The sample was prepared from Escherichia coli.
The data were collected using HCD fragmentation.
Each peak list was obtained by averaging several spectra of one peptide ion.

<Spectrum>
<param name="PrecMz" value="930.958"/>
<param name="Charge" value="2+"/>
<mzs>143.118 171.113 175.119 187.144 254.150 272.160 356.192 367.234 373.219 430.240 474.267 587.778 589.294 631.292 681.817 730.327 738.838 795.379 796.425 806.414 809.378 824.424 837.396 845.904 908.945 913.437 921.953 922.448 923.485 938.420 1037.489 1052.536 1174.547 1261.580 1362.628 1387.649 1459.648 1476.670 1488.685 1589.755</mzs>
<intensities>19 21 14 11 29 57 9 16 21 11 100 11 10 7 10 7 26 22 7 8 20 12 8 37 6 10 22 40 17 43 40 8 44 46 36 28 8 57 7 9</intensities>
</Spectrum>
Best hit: GITINTSHVEY[+57.0215]DTPTR, 99%
Molecular formula: C79H125N23O29; Bonds covered: 13 of 15; Stretches of unproven order: G1-I2, P14-T15
Peak assignments: y1 = 175.119, y3 = 373.219, y4 = 474.267, y5 = 589.294, y6 = 809.378, y7 = 938.420, y8 = 1037.489, y9 = 1174.547, y9++ = 587.778, y10 = 1261.580, y10++ = 631.292, y11 = 1362.628, y11++ = 681.817, y12 = 1476.670, y12++ = 738.838, y13 = 1589.755, y13++ = 795.379, y14++ = 845.904, b2 = 171.113, b3 = 272.160, b8 = 824.424, b9 = 923.485, b10 = 1052.536, b12 = 1387.649, b13 = 1488.685, y3-NH3 = 356.192, y12-NH3 = 1459.648, y12-NH3++ = 730.327, y14-NH3++ = 837.396, b3-H2O = 254.150, b4-H2O = 367.234, b8-H2O = 806.414, a2 = 143.118, a8 = 796.425, precursor-H2O++ = 921.953, precursor-NH3++ = 922.448